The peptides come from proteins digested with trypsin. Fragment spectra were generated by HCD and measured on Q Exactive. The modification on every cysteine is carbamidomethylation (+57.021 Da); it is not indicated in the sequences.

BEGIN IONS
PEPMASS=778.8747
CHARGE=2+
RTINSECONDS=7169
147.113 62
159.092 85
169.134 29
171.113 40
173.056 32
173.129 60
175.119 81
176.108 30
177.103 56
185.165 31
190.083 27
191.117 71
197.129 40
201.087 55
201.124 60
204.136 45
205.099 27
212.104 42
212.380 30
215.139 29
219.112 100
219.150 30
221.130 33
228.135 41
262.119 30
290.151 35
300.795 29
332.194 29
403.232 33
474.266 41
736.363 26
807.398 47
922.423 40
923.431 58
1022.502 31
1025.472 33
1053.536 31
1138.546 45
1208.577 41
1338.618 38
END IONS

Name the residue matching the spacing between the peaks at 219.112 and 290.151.
Observed 71.039, residue mass 71.037, matched to alanine (A).

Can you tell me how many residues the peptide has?
Residue count: 14.

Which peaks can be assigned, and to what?
147.113 [y1+], 159.092 [imm(W)], 191.117 [a2+], 201.087 [AE internal], 204.136 [y2+], 219.112 [b2+], 290.151 [b3+], 332.194 [y3+], 403.232 [y4+], 474.266 [y5+], 736.363 [y7+], 807.398 [y8+], 1025.472 [y9+], 1138.546 [y10+], 1338.618 [y12+]

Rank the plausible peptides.
AFAELW[+31.9898]AFDAAQGK - 90%

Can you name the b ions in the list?
b2 and b3.

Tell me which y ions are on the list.
y1, y2, y3, y4, y5, y7, y8, y9, y10 and y12.

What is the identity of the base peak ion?
m/z 219.112 is assigned as b2+, that is, the first 2 residues (AF), charge 1+.